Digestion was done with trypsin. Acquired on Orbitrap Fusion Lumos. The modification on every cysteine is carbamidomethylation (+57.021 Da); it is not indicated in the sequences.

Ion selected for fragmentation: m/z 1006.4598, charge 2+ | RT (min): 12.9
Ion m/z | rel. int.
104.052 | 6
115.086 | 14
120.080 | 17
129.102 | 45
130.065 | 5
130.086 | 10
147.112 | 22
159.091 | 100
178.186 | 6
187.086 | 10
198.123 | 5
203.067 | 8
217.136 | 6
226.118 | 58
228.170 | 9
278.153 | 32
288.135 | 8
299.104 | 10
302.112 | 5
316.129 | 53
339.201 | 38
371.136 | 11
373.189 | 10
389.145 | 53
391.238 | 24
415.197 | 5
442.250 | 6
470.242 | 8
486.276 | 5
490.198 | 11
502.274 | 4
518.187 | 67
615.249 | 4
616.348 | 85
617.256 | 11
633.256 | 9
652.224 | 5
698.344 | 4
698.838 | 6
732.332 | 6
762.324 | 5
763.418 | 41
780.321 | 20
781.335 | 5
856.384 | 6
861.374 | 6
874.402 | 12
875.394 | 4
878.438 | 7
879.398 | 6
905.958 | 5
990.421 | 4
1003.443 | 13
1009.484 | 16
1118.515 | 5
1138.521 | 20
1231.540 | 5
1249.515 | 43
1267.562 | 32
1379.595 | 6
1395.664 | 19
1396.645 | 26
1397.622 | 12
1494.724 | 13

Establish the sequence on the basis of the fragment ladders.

The 2+ precursor at m/z 1006.4598 corresponds to a neutral mass of 2010.905 Da.

y series, C-terminal residue first, counted from water plus a proton (19.018):
y1 147.112: +128.094 = K
y2 278.153: +131.041 = M
y3 391.238: +113.085 = L/I
y5 616.348: +225.110 = possibly P + Q (order not shown)
y6 763.418: +147.070 = F
y7 878.438: +115.020 = D
y8 1009.484: +131.046 = M
y9 1138.521: +129.037 = E
y10 1267.562: +129.041 = E
y11 1395.664: +128.102 = K
y12 1494.724: +99.060 = V
Spacing between the final y ion and MH+: 517.19 = an unresolved gap

Start at 1.007 (a proton) and follow the b series from the N-terminus:
b2 203.067: +202.060 = possibly A + M, or D + S (order not shown)
b3 389.145: +186.078 = W
b4 518.187: +129.042 = E
b5 617.256: +99.069 = V
b7 874.402: +257.146 = possibly E + K, or R + T (order not shown)
b8 1003.443: +129.041 = E
b10 1249.515: +246.072 = possibly D + M (order not shown)

Partial sequence: <gap 202.060>WEVKEEMDF<gap 225.110>LMK. Any L could be I.

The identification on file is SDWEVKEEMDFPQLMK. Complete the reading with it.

- SD: calculated 202.059, observed 202.060
- PQ: calculated 225.111, observed 225.110
Total: 2010.907 Da calculated, 2010.905 Da from the precursor.

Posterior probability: 99%
Fragment matches: Imm-M 104.052, Imm-F 120.080, y(1)-18 129.102, y(1)-17 130.086, y(1) 147.112, Imm-W 159.091, PQ-28 internal 198.123, b(2) 203.067, PQ internal 226.118, VK internal 228.170, y(2) 278.153, WE-28 internal 288.135, DW internal 302.112, WE internal 316.129, PQL internal 339.201, b(3)-18 371.136, FPQ internal 373.189, b(3) 389.145, y(3) 391.238, WEV internal 415.197, PQLM internal 470.242, y(4)-17 502.274, b(4) 518.187, y(5) 616.348, b(5) 617.256, y(11)(2+) 698.344, y(6) 763.418, b(7)-18 856.384, b(7) 874.402, y(7) 878.438, b(8) 1003.443, y(8) 1009.484, y(9) 1138.521, b(10) 1249.515, y(10) 1267.562, y(11) 1395.664, y(12) 1494.724